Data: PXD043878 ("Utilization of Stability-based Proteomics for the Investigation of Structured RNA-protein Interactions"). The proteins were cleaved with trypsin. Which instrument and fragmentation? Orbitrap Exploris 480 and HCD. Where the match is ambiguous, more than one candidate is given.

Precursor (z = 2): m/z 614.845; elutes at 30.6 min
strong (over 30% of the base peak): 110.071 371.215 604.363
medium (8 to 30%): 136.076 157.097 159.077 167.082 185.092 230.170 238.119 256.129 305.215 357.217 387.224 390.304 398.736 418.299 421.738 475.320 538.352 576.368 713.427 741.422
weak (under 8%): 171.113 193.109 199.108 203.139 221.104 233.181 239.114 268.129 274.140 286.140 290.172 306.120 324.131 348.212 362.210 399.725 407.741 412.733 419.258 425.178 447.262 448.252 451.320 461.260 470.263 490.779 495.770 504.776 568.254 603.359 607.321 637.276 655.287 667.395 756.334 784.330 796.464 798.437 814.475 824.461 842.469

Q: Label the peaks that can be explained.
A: {"imm. H": 110.071, "int(PS-CO)": 157.097, "int(SA)": 159.077, "int(PS-H2O)": 167.082, "int(TP-CO)": 171.113, "int(PS)": 185.092, "int(TP)": 199.108, "y2": 203.139, "int(HT-H2O)": 221.104, "int(PSA-H2O)": 238.119, "int(HT)": 239.114, "int(PSA)": 256.129, "int(TPS-H2O)": 268.129, "int(TPS)": 286.140, "y3": 290.172, "tag ion": 305.215, "int(GEH-H2O)": 306.120, "int(GEH)": 324.131, "b4-H2O++": 362.210, "b4++": 371.215, "y4": 387.224, "a1": 390.304, "b5-H2O++": 412.733, "b1": 418.299, "b5++": 421.738, "int(GEHT)": 425.178, "b6-H2O++": 461.260, "b6++": 470.263, "b2": 475.320, "b7-H2O++": 504.776, "a3": 576.368, "b3": 604.363, "y6-H2O": 607.321, "a4": 713.427, "b4": 741.422, "a5": 814.475, "b5-H2O": 824.461, "b5": 842.469}

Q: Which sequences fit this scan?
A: {"[TMTpro]-IGEHTPSAL": 0.99}

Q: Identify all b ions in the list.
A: b1, b2, b3, b4, b5 and b6.

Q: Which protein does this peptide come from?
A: Fructose-bisphosphate aldolase A (ALDOA, P04075), residues 154 to 162.